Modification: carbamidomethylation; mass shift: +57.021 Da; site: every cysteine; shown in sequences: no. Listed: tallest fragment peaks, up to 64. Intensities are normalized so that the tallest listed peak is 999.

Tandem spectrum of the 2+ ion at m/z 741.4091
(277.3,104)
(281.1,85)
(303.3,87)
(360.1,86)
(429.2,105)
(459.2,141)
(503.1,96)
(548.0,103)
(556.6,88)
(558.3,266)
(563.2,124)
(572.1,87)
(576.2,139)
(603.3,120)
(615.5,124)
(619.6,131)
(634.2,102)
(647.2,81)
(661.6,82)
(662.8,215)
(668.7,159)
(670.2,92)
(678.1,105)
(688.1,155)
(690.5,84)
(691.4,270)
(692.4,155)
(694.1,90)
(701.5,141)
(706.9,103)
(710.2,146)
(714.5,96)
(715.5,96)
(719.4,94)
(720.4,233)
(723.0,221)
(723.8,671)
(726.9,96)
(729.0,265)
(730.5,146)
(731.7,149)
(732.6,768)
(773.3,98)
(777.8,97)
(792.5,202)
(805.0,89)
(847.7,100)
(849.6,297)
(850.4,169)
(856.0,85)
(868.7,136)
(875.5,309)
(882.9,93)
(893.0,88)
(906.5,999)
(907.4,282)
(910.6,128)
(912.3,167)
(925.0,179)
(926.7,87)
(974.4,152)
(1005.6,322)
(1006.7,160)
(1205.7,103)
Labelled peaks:
| m/z | ion |
|---|---|
| 303.3 | y3 +GAR |
| 563.2 | y5 +FL |
| 691.4 | y7 +GA |
| 792.5 | y8 +T |
| 849.6 | y9 +G |
| 906.5 | y10 +G |
| 1005.6 | y11 +V |
| 1205.7 | y13 +TV |
| 603.3 | y13++ |
| 277.3 | b2 +YL |
| 690.5 | b7 |
| 459.2 | b4-H2O |
| 558.3 | b5-H2O |
| 732.6 | prec-H2O++ |
| 692.4 | y7 isotope |
| 850.4 | y9 isotope |
| 907.4 | y10 isotope |
| 1006.7 | y11 isotope |
Peptide candidates:
  YLTVVGGTGAFLGAR [99%]
PTMs: none
Molecular formula: C68H108N18O19
Monoisotopic mass: 1480.8038 Da
Share of listed intensity explained: 42%
Bonds covered: 8 of 14
Order taken from the database: Y1-L2, T3-V4, G9-A10, F11-L12, G13-R15

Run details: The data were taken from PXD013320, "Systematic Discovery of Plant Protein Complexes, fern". Derived from Ceratopteris richardii. Sample details: run type: fraction series; material: frond extract; extract: native extract, size exclusion chromatography. Protease: trypsin. The peptides were measured on Orbitrap Fusion. Fragment masses are of low resolution, good to about 0.5 m/z.